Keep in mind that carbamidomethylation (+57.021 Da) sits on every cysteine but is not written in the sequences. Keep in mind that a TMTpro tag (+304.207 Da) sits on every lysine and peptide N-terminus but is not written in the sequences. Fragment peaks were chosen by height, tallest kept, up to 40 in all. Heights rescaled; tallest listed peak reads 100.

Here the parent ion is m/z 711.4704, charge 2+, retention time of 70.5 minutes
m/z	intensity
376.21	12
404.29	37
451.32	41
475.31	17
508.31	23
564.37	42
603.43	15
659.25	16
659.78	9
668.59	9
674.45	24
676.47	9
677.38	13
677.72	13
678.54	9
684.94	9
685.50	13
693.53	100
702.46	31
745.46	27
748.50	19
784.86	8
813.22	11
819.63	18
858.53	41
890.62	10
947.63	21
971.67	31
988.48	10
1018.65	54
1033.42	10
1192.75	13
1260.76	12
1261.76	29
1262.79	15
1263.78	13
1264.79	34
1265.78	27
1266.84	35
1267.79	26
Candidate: VAGAAAILK
Certainty: 50%
Could also be: VAGAAALLK 50%
Labelled peaks (first sequence): a1 = 376.21 | b1 = 404.29 | y1 = 451.32 | b2 = 475.31 | y2 = 564.37 | b4 = 603.43 | b5 = 674.45 | y3 = 677.38 | p-H2O²⁺ = 702.46 | b6 = 745.46 | y4 = 748.50 | y5 = 819.63 | b7 = 858.53 | y6 = 890.62 | y7 = 947.63 | b8 = 971.67 | y8 = 1018.65

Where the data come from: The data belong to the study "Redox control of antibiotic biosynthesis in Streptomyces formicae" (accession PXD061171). The biological material was derived from Streptomyces formicae. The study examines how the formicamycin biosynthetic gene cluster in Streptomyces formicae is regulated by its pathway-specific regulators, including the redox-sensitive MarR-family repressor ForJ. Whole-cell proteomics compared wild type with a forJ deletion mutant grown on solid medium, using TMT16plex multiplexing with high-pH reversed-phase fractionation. Conditions of this sample: material: whole-cell biomass; medium: SFM agar; time: 5 days growth. Digestion: trypsin. Run on Orbitrap Eclipse, fragmented with CID. MS2 resolution: low (0.5 m/z tolerance).